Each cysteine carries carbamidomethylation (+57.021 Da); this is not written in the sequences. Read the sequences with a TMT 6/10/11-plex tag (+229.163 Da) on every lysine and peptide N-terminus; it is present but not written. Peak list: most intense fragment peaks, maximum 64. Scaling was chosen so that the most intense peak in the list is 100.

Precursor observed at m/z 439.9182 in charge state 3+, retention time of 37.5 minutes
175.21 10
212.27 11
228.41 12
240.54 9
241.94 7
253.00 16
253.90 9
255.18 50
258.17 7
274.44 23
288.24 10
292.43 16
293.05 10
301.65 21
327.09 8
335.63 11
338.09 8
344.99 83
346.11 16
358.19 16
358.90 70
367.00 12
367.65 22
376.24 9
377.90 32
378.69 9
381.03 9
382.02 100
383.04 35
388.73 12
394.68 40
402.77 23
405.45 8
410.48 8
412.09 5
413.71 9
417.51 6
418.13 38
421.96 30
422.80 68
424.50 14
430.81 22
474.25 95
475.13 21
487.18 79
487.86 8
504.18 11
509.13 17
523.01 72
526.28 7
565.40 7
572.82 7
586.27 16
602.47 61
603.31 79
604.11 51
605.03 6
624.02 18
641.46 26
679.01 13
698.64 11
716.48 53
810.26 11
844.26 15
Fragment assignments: 175.21 (y1); 301.65 (y5++); 344.99 (y3); 358.19 (y6++); 358.90 (b4++); 413.71 (b5-H2O++ or y7-H2O++); 422.80 (y7++ or b5++); 474.25 (y4 or b2); 487.18 (b6++); 523.01 (b7++); 602.47 (y5); 603.31 (b3); 716.48 (b4); 844.26 (y7 or b5)
Peptide matches:
- LMELQEAVR | almost certain, 99%
PTMs: only the fixed ones; Molecular formula: C54[13C]4H101N14[15N]O17S; Calculated monoisotopic mass: 1316.7325 Da; Error: +0.2 ppm; Bonds covered: 5 of 8; Residues whose order the peaks leave open: L1-E3, Q5-E6

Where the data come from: Species: Homo sapiens. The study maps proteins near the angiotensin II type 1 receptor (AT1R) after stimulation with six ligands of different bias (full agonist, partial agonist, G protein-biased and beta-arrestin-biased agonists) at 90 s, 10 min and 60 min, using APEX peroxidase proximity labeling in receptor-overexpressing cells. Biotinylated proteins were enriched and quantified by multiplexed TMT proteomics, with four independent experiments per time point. Recorded for this sample: material: cells (streptavidin-enriched proximity-labeled proteins); genotype: doxycycline-inducible AT1R-APEX overexpression; extract: biotin-streptavidin enrichment; method: TMT multiplexed labeling, Orbitrap. Digestion of the proteins employed trypsin. The experiment used CID for fragmentation. Fragment m/z values are accurate only to about 0.5.